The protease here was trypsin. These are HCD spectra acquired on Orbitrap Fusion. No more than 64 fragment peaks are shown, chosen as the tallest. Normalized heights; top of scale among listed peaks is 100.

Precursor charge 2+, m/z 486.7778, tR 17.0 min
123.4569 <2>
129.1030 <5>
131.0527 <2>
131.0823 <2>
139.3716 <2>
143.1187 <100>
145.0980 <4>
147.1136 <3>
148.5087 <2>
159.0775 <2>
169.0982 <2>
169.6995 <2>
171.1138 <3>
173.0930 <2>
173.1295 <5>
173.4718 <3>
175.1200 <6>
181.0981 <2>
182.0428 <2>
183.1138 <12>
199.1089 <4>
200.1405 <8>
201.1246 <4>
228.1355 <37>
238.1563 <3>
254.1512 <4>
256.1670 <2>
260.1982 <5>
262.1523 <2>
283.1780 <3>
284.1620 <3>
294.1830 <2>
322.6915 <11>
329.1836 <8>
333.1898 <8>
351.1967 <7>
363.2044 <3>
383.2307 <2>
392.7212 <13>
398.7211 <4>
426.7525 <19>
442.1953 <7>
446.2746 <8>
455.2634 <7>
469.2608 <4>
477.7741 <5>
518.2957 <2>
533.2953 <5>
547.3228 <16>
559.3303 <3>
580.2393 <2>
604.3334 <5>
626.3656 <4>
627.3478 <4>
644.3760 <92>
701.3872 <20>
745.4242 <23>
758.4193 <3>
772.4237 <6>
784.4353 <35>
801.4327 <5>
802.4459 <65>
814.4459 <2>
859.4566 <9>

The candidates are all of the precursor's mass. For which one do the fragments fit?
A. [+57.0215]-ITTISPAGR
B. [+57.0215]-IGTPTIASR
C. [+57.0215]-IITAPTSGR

B. Number of matched b and y ions: 5 for A, 12 for B and 3 for C.

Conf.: very likely
Assignments:
a_1	143.1187
y_6	644.3760
y_8	802.4459
b_2	228.1355
y_8-H2O	784.4353
y_7	745.4242
y_5	547.3228
y_8-H2O²⁺	392.7212
y_6²⁺	322.6915
b_3	329.1836
y_4	446.2746
y_3	333.1898
a_2	200.1405
y_1	175.1200
precursor-H2O²⁺	477.7741
y_6-H2O	626.3656
y_6-NH3	627.3478
internal TP	199.1089
b_1	171.1138
y_2	262.1523
internal GT-CO	131.0823
internal GT	159.0775
internal TP-H2O	181.0981
internal PTIA	383.2307